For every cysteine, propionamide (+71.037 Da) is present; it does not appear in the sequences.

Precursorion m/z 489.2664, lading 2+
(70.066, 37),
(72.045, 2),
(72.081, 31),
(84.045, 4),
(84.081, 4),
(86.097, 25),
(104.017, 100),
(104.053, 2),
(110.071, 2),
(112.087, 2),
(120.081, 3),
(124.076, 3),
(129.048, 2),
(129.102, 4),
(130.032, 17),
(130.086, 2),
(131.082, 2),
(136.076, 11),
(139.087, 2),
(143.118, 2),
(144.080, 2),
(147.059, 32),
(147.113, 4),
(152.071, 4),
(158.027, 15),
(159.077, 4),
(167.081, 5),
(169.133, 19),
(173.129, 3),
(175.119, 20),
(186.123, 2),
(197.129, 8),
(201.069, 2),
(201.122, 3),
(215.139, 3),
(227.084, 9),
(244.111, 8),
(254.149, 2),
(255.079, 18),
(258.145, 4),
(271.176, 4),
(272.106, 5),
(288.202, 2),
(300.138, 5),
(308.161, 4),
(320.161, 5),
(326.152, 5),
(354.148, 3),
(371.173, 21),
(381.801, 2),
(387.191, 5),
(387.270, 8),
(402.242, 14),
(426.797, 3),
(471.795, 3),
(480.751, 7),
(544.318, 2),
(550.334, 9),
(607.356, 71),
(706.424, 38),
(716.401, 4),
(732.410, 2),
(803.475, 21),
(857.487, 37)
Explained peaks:
y1	175.12
y2	288.20
y3	387.27
y4	550.33
y5	607.36
y6	706.42
y7	803.48
y7++	402.24
b2	272.11
b3	371.17
y2-NH3	271.18
a1	147.06
a2	244.11
parent-NH3++	480.75
int. PV-CO	169.13
int. PV	197.13
int. PVG	254.15
int. VGY	320.16
imm. P	70.07
imm. V	72.08
imm. L/I	86.10
imm. R-NH3	112.09
imm. Y	136.08
Top candidate: CPVGYVLR [99%]
Elemental formula: C44H72N12O11S; Calculated mass: 976.5164 Da; Error: +1.9 ppm; Intensity explained: 57%; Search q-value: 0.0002; Protein match: Fibrillin-1 (FBN1, P35555); Species: Homo sapiens; Measured neutral mass: 976.518 Da; Stretches of unproven order: none

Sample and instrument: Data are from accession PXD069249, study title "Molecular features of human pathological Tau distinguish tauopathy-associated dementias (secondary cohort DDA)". Species: Homo sapiens. Recorded for this sample: material: brain tissue, Brodmann area 39; extract: sarkosyl-insoluble fraction; clinical group: progressive supranuclear palsy. Enzymatic digestion was performed using trypsin. The measurements used Q Exactive HF as the mass spectrometer and HCD for fragmentation.